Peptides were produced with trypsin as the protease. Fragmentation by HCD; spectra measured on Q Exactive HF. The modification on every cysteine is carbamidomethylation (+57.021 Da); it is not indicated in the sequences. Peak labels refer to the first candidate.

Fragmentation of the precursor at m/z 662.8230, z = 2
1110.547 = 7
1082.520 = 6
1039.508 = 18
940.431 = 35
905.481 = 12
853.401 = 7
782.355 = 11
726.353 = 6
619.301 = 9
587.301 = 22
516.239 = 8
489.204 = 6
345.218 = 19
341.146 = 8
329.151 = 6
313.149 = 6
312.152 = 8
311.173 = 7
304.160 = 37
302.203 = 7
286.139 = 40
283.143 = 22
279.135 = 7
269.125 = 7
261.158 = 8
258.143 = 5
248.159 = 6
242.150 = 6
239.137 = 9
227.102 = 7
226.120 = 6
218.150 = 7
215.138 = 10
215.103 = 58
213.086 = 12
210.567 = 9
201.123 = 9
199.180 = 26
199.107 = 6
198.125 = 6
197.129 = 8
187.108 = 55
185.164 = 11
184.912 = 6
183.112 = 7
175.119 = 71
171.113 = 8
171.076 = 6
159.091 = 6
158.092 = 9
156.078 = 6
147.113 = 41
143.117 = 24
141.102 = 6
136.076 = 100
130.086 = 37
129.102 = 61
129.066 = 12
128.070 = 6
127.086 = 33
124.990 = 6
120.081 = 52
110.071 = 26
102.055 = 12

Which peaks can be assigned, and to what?
y1 +R = 175.119; y2 +E = 304.160; y5 +ISD = 619.301; y6 +Y = 782.355; y7 +A = 853.401; y8 +S = 940.431; y9 +V = 1039.508; y10 +A = 1110.547; b2 +DV = 215.103; b3 +A = 286.139; y1-NH3 = 158.092; a2 = 187.108; a3 = 258.143; VA-CO internal = 143.117; VA internal = 171.113; IS-H2O internal = 183.112; IS internal = 201.123; imm. E = 102.055; imm. Y = 136.076

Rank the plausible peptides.
1) DVAVSAYISDER	99%